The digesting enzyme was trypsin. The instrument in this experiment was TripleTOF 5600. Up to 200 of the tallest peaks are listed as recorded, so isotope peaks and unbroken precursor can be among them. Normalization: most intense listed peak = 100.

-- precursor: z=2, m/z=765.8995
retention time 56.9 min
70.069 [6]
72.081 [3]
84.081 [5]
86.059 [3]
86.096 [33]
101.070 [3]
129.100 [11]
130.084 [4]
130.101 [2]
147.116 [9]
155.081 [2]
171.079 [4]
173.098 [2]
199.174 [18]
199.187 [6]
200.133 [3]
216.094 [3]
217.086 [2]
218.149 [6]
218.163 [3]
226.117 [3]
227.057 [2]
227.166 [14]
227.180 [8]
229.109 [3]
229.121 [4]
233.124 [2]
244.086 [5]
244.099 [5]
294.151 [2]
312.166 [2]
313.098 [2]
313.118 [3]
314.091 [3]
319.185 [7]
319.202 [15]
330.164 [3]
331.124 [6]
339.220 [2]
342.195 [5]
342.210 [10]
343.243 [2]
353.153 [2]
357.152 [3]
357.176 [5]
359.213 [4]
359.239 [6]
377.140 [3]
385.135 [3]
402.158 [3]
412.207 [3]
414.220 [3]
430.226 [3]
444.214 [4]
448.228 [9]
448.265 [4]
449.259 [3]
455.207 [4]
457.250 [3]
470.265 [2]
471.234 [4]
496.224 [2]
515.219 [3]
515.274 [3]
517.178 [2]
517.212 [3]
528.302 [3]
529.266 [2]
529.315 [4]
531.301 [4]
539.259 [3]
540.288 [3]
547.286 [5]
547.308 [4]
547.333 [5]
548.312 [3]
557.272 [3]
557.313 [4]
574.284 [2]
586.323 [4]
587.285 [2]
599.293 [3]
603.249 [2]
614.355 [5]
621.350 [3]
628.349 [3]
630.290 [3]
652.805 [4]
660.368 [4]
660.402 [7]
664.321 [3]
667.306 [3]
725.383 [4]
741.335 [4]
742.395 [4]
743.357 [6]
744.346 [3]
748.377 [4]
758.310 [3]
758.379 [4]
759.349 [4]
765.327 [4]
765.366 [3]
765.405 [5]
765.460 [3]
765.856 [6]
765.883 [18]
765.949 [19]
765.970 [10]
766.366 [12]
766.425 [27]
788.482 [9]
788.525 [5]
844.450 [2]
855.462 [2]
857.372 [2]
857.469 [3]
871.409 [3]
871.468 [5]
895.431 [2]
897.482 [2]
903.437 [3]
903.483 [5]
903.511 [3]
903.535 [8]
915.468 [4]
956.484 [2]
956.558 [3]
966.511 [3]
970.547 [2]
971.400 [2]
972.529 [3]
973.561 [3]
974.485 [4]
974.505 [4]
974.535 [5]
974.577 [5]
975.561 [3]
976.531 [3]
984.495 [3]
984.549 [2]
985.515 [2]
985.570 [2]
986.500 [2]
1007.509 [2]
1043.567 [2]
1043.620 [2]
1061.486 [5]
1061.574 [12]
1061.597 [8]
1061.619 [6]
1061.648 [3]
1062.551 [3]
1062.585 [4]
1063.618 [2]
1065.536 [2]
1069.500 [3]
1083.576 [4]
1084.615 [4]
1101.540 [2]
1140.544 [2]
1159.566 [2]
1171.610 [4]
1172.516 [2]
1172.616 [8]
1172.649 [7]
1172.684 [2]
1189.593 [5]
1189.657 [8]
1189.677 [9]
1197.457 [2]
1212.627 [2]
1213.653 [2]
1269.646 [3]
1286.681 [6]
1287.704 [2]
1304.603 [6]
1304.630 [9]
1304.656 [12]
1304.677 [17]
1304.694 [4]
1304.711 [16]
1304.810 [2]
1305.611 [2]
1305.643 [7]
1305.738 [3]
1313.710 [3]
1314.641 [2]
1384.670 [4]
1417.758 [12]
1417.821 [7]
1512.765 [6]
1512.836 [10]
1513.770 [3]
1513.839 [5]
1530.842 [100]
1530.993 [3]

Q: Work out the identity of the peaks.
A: y1 +K (147.116), y2 +A (218.149), y3 +T (319.202), y4 +E (448.228), y5 +V (547.308), y6 +I (660.402), y7 +K (788.482), y8 +D (903.535), y9 +A (974.535), y10 +S (1061.574), y10++ (531.301), y11 +Q (1189.657), y12 +D (1304.677), y13 +L (1417.758), b2 +IL (227.180), b3 +D (342.195), b4 +Q (470.265), b5 +S (557.313), b6 +A (628.349), b7 +D (743.357), b8 +K (871.468), b9 +I (984.549), b10 +V (1083.576), b11 +E (1212.627), b12 +T (1313.710), y1-H2O (129.100), y1-NH3 (130.084), y4-H2O (430.226), y5-H2O (529.315), y9-H2O (956.558), y10-H2O (1043.567), y11-H2O (1171.610), y11-NH3 (1172.616), y11-H2O++ (586.323), y12-H2O (1286.681), b5-NH3 (540.288), b9-H2O (966.511), a2 (199.174), precursor (1530.842), int DQS-H2O (313.118), int VET (330.164), int DQS (331.124), int IVE (342.210), int LDQ (357.176), int DQSA (402.158), int LDQS (444.214), imm. V (72.081), imm. K-NH3 (84.081), imm. L/I (86.096), imm. Q (101.070), y1-H2O M+1 (130.101), y12-H2O M+1 (1287.704)

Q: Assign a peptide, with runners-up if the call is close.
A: ILDQSADKIVETAK (prob. 99%)

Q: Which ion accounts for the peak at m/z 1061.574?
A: What appears at m/z 1061.574 is y10, namely the last 10 residues (SADKIVETAK), charge 1+.